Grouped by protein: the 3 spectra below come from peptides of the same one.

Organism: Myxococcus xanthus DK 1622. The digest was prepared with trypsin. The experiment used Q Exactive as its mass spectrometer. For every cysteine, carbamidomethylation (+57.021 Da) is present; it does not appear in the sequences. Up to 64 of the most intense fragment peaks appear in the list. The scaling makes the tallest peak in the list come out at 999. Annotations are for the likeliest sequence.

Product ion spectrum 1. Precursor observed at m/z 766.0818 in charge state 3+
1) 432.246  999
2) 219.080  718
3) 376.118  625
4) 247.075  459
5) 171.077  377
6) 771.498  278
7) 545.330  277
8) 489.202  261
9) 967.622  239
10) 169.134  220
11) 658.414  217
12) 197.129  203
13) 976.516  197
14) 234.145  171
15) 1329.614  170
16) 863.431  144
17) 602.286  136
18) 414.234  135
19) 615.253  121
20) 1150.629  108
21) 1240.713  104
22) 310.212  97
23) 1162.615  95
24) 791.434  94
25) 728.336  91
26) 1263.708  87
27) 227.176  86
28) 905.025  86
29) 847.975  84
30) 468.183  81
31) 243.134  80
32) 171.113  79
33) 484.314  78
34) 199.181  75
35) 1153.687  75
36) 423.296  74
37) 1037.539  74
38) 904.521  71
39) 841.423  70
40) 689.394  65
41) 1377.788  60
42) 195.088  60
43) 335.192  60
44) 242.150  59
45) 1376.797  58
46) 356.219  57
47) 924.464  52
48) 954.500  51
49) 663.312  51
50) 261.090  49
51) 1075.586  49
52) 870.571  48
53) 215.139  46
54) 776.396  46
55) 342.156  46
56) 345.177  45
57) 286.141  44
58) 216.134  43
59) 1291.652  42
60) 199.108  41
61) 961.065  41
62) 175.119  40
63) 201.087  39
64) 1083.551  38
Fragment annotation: 234.145 (y2 +SK) | 335.192 (y3 +T) | 432.246 (y4 +P) | 545.330 (y5 +L) | 658.414 (y6 +L) | 771.498 (y7 +L) | 870.571 (y8 +V) | 967.622 (y9 +P) | 484.314 (y9 2+) | 1153.687 (y11 +GE) | 1240.713 (y12 +S) | 689.394 (y13 2+ +H) | 791.434 (y15 2+ +FG) | 847.975 (y16 2+ +I) | 904.521 (y17 2+ +L) | 961.065 (y18 2+ +L) | 247.075 (b2 +DM) | 376.118 (b3 +E) | 489.202 (b4 +L) | 602.286 (b5 +L) | 1329.614 (b12) | 216.134 (y2-H2O) | 414.234 (y4-H2O) | 219.080 (a2) | 169.134 (int. PV-CO) | 195.088 (int. GH) | 197.129 (int. PV) | 199.108 (int. PT) | 199.181 (int. LL-CO) | 215.139 (int. EL-CO) | 227.176 (int. LL) | 243.134 (int. EL) | 261.090 (int. ME) | 286.141 (int. PTS) | 310.212 (int. PVL) | 342.156 (int. FGH) | 356.219 (int. ELL) | 423.296 (int. PVLL) | 905.025 (y17 2+ 13C)
Leading candidate: DMELLIFGHSGEPVLLLPTSK
ID confidence: 99%
Likely interfering peptide: GLAESVLSLMDLER, 2+, precursor 766.90. Ions: 171.113 (b2) | 175.119 (y1) | 242.150 (b3) | 663.312 (y5) | 776.396 (y6) | 863.431 (y7) | 976.516 (y8) | 1075.586 (y9) | 1162.615 (y10) | 1291.652 (y11)

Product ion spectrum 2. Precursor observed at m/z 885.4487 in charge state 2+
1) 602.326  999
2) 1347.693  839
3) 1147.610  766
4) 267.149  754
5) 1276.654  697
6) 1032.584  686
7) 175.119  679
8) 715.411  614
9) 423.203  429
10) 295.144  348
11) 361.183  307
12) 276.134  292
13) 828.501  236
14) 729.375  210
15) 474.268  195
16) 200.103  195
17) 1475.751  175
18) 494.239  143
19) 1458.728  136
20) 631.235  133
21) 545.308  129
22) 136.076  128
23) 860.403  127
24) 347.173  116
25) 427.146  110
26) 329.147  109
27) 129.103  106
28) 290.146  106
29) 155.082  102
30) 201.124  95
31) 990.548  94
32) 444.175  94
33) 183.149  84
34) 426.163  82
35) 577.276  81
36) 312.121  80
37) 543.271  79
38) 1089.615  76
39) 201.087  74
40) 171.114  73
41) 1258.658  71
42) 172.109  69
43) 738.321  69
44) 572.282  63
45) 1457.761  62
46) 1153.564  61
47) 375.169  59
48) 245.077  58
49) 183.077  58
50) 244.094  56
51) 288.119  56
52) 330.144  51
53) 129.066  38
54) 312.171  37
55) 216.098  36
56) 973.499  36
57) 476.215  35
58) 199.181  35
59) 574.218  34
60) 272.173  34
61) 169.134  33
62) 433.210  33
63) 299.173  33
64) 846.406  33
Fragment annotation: 175.119 (y1 +R) | 290.146 (y2 +D) | 361.183 (y3 +A) | 474.268 (y4 +I) | 545.308 (y5 +A) | 602.326 (y6 +G) | 715.411 (y7 +I) | 828.501 (y8 +L) | 1032.584 (y10 +FG) | 1147.610 (y11 +D) | 1276.654 (y12 +E) | 1347.693 (y13 +A) | 1475.751 (y14 +Q) | 295.144 (b2 +FF) | 423.203 (b3 +Q) | 494.239 (b4 +A) | 1458.728 (y14-NH3) | 729.375 (y14-H2O 2+) | 267.149 (a2) | 129.066 (int. GA) | 171.114 (int. GL) | 172.109 (int. QA-CO) | 183.077 (int. AE-H2O) | 200.103 (int. QA) | 201.087 (int. AE) | 245.077 (int. ED) | 276.134 (int. FQ) | 329.147 (int. QAE) | 347.173 (int. FQA) | 433.210 (int. DFGL) | 444.175 (int. QAED) | 476.215 (int. FQAE)
Leading candidate: FFQAEDFGLIGAIADR
ID confidence: 99%

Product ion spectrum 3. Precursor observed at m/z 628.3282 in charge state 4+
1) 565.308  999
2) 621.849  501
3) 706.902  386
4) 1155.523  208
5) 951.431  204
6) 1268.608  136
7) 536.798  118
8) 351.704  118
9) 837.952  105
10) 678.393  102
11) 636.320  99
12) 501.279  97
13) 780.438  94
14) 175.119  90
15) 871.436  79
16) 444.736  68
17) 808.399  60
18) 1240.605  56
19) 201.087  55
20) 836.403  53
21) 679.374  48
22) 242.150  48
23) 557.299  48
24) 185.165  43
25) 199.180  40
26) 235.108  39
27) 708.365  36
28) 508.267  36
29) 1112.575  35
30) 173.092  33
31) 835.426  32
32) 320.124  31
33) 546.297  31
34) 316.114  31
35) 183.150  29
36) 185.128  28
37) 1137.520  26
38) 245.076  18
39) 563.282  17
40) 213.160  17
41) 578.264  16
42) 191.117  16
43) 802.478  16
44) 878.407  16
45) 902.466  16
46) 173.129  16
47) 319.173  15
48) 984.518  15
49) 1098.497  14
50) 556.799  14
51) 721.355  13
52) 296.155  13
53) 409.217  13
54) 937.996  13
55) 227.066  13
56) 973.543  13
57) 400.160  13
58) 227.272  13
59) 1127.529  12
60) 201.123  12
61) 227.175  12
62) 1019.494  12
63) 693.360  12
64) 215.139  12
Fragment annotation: 175.119 (y1 +R) | 319.173 (y3 +SG) | 546.297 (y5 +VQ) | 351.704 (y6 2+ +R) | 409.217 (y7 2+ +D) | 444.736 (y8 2+ +A) | 501.279 (y9 2+ +I) | 536.798 (y10 2+ +A) | 565.308 (y11 2+ +G) | 621.849 (y12 2+ +I) | 678.393 (y13 2+ +L) | 706.902 (y14 2+ +G) | 780.438 (y15 2+ +F) | 837.952 (y16 2+ +D) | 902.466 (y17 2+ +E) | 937.996 (y18 2+ +A) | 508.267 (b4) | 636.320 (b5 +Q) | 836.403 (b7 +AE) | 951.431 (b8 +D) | 1098.497 (b9 +F) | 1155.523 (b10 +G) | 578.264 (b10 2+) | 1268.608 (b11 +L) | 871.436 (y8-NH3) | 984.518 (y9-NH3) | 1112.575 (y11-NH3) | 556.799 (y11-NH3 2+) | 1137.520 (b10-H2O) | 1127.529 (a10) | 1240.605 (a11) | 173.092 (int. AE-CO) | 185.128 (int. AI) | 199.180 (int. LI-CO) | 201.087 (int. AE) | 227.066 (int. ED-H2O) | 227.175 (int. LI) | 242.150 (int. IGA) | 245.076 (int. ED) | 316.114 (int. AED) | 320.124 (int. DFG)
Leading candidate: GRFFQAEDFGLIGAIADRVQSGR
ID confidence: 99%

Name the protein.
Esterase (MXAN_7021, Q1CWT9).

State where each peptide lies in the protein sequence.
DMELLIFGHSGEPVLLLPTSK (16-36), GRFFQAEDFGLIGAIADRVQSGR (37-59), FFQAEDFGLIGAIADR (39-54).

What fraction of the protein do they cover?
The protein has 237 residues and they cover 44 of them (19%).